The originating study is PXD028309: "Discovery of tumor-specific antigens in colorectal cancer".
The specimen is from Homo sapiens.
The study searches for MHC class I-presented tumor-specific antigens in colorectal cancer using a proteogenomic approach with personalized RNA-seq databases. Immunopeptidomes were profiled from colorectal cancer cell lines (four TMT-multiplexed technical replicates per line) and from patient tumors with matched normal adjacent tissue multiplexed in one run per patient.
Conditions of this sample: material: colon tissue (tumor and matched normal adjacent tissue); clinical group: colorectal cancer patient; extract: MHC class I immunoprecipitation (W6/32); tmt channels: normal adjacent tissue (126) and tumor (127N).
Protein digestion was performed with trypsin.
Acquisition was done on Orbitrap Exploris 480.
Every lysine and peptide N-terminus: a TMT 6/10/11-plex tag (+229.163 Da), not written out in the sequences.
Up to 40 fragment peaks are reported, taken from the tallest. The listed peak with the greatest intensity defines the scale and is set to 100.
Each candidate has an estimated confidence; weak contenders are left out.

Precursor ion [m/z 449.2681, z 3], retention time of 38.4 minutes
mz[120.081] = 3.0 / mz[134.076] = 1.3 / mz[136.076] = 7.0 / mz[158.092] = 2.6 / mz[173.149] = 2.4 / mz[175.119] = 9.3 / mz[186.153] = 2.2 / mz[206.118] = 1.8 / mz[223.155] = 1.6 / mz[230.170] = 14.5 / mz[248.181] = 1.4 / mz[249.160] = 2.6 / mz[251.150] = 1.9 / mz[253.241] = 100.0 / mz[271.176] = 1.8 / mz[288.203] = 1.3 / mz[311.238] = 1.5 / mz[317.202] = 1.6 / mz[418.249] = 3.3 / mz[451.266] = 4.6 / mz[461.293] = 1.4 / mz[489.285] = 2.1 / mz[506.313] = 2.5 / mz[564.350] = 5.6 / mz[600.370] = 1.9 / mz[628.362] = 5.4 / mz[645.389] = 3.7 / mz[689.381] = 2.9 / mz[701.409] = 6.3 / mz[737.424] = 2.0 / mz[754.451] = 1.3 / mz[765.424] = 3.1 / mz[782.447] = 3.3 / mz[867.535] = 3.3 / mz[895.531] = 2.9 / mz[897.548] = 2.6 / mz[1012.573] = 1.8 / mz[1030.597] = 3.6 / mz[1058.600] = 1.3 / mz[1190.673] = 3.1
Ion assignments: y1 = 175.119; y2 = 288.203; y3 = 451.266; y4 = 564.350; y5 = 701.409; b1 = 317.202; b2 = 418.249; b3 = 489.285; b4 = 645.389; b5 = 782.447; b6 = 895.531; b7 = 1058.600; y1-NH3 = 158.092; y2-NH3 = 271.176; y8-NH3 = 1012.573; b4-NH3 = 628.362; b5-NH3 = 765.424; a3 = 461.293; a5 = 754.451; a6 = 867.535; a7 = 1030.597; immonium Y = 136.076; tag ion = 230.170
Putative peptide: STARHLYLR, probability 99%
Calculated mass: 1344.7829 Da
Error: -0.3 ppm
Matched intensity: 40%
Backbone bonds with an ion: 8 of 8
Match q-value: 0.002
Taxon: Homo sapiens
Cleavage: one end was not made by the enzyme
Residues the ladder does not order: none